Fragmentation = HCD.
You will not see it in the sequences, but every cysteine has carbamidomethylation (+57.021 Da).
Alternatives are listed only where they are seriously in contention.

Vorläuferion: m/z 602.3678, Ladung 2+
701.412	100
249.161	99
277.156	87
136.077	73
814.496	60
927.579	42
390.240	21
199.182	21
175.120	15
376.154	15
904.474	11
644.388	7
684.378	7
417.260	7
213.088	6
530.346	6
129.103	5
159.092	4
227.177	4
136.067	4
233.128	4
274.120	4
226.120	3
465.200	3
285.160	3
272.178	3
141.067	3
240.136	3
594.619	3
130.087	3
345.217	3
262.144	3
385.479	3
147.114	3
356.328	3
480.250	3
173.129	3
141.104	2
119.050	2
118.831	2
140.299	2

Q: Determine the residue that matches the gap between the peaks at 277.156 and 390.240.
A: That is a gap of 113.084, so it matches leucine or isoleucine (L/I) (residue mass 113.084).

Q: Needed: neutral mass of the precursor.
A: By the relation M = (m/z − 1.00728) × 2, M is 1202.721 Da.

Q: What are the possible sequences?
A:
1) LYLLGNINKR (0.99)

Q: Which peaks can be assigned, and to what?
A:
  175.120 y1
  417.260 y3
  530.346 y4
  644.388 y5
  701.412 y6
  814.496 y7
  927.579 y8
  277.156 b2
  390.240 b3
  684.378 y6-NH3
  249.161 a2
  199.182 internal-LL-CO
  227.177 internal-LL
  285.160 internal-LGN
  136.077 imm Y